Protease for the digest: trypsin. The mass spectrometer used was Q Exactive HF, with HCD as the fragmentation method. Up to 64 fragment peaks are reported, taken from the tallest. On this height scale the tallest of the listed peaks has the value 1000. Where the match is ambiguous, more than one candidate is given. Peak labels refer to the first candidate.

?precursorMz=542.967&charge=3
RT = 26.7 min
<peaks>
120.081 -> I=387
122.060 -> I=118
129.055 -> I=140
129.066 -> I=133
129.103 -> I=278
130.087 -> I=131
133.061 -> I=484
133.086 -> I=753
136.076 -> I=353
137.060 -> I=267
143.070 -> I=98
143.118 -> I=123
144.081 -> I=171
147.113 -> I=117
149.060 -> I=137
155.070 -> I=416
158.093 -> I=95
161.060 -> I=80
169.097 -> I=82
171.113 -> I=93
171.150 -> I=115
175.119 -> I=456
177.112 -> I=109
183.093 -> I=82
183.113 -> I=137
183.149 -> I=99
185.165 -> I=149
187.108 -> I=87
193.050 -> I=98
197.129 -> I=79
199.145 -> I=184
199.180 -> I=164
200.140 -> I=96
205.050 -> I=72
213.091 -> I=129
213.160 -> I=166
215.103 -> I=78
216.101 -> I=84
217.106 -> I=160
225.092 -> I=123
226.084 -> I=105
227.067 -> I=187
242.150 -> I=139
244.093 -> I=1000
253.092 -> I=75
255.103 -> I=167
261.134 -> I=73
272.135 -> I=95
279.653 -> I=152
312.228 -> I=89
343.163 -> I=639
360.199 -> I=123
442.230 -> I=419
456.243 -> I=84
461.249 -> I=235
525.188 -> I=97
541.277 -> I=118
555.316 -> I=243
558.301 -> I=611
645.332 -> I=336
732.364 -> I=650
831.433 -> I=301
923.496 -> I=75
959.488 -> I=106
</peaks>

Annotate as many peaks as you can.
175.119 [y1 +R] | 360.199 [y3 +AN] | 461.249 [y4 +T] | 558.301 [y5 +P] | 279.653 [y5²⁺] | 645.332 [y6 +S] | 732.364 [y7 +S] | 831.433 [y8 +V] | 959.488 [y9 +Q] | 244.093 [b2 +DQ] | 343.163 [b3 +V] | 442.230 [b4 +V] | 555.316 [b5 +L] | 158.093 [y1-NH3] | 272.135 [y2-NH3] | 541.277 [y5-NH3] | 226.084 [b2-H2O] | 227.067 [b2-NH3] | 216.101 [a2] | 169.097 [int(VS-H2O)] | 171.150 [int(VV-CO)] | 185.165 [int(VL-CO)] | 187.108 [int(VS)] | 199.145 [int(VV)] | 213.160 [int(VL)] | 242.150 [int(IQ)] | 312.228 [int(VVL)]

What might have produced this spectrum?
DQVVLIQVSSPTANR
Match confidence: 99%

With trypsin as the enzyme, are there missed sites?
Zero missed sites.

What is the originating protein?
Trehalose-phosphatase (TPS2, P31688), residues 373 to 387.

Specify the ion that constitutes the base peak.
The m/z 244.093 peak is b2, meaning the first 2 residues (DQ), charge 1+.